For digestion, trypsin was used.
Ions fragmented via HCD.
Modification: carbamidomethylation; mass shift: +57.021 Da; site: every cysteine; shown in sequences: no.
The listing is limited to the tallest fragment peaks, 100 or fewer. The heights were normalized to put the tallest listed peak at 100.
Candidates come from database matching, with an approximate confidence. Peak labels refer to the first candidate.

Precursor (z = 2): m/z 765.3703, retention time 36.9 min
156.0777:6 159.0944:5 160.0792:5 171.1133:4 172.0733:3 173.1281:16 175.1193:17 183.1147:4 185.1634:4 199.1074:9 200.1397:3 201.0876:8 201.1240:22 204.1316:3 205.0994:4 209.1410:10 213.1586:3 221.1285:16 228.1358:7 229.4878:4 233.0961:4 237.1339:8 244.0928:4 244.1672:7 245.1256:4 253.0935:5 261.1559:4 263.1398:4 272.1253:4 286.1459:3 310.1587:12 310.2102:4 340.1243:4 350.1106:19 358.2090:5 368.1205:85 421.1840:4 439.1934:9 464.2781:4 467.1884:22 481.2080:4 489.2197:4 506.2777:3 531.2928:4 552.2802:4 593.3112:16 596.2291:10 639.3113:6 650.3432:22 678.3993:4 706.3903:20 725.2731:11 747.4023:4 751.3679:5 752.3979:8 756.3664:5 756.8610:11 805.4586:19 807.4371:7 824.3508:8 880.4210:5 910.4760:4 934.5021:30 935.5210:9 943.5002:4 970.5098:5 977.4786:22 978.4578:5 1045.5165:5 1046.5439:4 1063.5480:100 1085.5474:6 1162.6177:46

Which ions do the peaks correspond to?
mz,ion
175.1193,y1
506.2777,y4
593.3112,y5
706.3903,y6
805.4586,y7
934.5021,y8
1063.5480,y9
1162.6177,y10
650.3432,y11++
368.1205,b3
467.1884,b4
596.2291,b5
725.2731,b6
824.3508,b7
245.1256,y2-NH3
358.2090,y3-NH3
350.1106,b3-H2O
340.1243,a3
439.1934,a4
756.3664,parent-H2O++
756.8610,parent-NH3++
173.1281,internal-LS-CO
183.1147,internal-LS-H2O
185.1634,internal-VL-CO
201.1240,internal-LS
209.1410,internal-HV-CO
213.1586,internal-VL
237.1339,internal-HV
253.0935,internal-DH
481.2080,internal-DHVE

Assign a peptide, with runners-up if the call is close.
DDHVEEVLSMLSR
Est. probability: 99%